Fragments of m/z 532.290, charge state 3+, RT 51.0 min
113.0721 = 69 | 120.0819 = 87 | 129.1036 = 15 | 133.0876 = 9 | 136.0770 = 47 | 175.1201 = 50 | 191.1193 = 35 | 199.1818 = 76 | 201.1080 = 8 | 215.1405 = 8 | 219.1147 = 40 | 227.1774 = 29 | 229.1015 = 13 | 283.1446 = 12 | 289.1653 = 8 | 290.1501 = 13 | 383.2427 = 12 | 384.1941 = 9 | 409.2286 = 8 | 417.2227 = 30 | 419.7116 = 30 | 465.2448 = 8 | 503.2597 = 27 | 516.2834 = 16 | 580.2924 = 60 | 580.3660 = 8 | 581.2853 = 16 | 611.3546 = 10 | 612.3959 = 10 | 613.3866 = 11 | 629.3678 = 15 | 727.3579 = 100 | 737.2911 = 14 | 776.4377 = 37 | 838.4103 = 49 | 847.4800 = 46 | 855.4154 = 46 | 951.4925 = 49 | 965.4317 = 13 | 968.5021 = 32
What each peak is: 120.08 [imm F], 136.08 [imm Y], 175.12 [y1+], 289.17 [y2+], 417.22 [y3+], 580.29 [y4+], 727.36 [y5+], 855.42 [y6+], 968.50 [y7+]
ID: [+42.0106]-LLETKLQFYQNR (confidence 90%)
Modified residues: acetylation on the N-terminus
Calculated mass: 1593.8515 Da
Share of listed intensity explained: 39%
Backbone bonds with an ion: 7 of 11
Measured neutral mass: 1593.848 Da
Residues whose order the peaks leave open: L1-K5

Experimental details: The sample originates from Homo sapiens. The digestion used trypsin. Precursors were fragmented using HCD.